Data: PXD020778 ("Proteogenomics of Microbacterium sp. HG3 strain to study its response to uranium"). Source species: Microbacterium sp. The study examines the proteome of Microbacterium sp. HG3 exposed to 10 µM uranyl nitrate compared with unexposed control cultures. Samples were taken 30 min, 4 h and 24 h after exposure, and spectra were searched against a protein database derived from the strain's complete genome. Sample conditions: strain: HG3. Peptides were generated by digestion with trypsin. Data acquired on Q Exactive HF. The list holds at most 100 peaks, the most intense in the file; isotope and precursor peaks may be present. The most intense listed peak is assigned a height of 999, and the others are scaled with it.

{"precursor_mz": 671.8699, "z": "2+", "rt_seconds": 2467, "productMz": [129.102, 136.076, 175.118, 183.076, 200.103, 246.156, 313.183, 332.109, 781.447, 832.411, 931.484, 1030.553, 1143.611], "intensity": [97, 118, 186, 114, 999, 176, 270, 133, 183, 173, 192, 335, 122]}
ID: AQIVVIQTEDAR (0.99)
Modifications: none | Monoisotopic mass: 1341.7252 Da | Matched intensity: 79% | Order taken from the database: A1-Q2, I6-D10
Peak identities:
- b2, 200.103
- y9, 1030.553
- b3, 313.183
- y8, 931.484
- y1, 175.118
- y2, 246.156
- y7, 832.411
- b2-NH3, 183.076